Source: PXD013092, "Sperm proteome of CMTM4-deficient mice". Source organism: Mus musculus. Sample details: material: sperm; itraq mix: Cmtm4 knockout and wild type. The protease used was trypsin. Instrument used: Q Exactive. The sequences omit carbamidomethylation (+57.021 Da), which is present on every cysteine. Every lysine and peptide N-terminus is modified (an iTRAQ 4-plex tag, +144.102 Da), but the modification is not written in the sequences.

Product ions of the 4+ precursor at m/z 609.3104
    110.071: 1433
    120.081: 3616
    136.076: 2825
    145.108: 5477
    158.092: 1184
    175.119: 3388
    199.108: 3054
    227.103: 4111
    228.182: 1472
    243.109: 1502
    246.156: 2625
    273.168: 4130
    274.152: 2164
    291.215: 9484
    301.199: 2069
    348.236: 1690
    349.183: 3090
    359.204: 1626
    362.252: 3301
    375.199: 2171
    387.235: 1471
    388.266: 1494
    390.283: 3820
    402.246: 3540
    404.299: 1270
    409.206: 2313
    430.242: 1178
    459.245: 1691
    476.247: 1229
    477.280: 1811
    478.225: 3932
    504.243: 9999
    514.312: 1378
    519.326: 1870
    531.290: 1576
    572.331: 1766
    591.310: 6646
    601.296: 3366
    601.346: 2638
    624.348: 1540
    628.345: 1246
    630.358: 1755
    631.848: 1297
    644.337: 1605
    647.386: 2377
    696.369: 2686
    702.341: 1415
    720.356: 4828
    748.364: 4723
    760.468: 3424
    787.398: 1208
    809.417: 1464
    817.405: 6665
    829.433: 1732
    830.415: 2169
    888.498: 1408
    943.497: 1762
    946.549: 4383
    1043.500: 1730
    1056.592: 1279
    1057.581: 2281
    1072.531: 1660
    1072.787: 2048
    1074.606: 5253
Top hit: TEEPFIEKEPEPELESSR, 99%
Modifications: only the fixed ones; Molecular formula: C101[13C]6H168N24[15N]2O38; Mass error: -1.2 ppm; Share of listed intensity explained: 52%; Bonds covered: 14 of 17; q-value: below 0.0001; Source protein: Sperm equatorial segment protein 1 (Spesp1, Q9D5A0); Taxon: Mus musculus; Order not shown by the fragments: E7-K8, P10-E11
Identified fragments:
- y1, 175.119
- y3, 349.183
- y4, 478.225
- y5, 591.310
- y6, 720.356
- y7, 817.405
- y7²⁺, 409.206
- y9, 1043.500
- y12²⁺, 787.398
- y15³⁺, 644.337
- b1, 246.156
- b2, 375.199
- b3, 504.243
- b4, 601.296
- b5, 748.364
- b8²⁺, 631.848
- b9²⁺, 696.369
- b11²⁺, 809.417
- y1-NH3, 158.092
- y6-H2O, 702.341
- a3, 476.247
- EP-CO internal, 199.108
- EP internal, 227.103
- EK internal, 402.246
- EKE internal, 531.290
- EKEP internal, 628.345
- PFIEKE internal, 888.498
- immonium F, 120.081
- whole tag, 145.108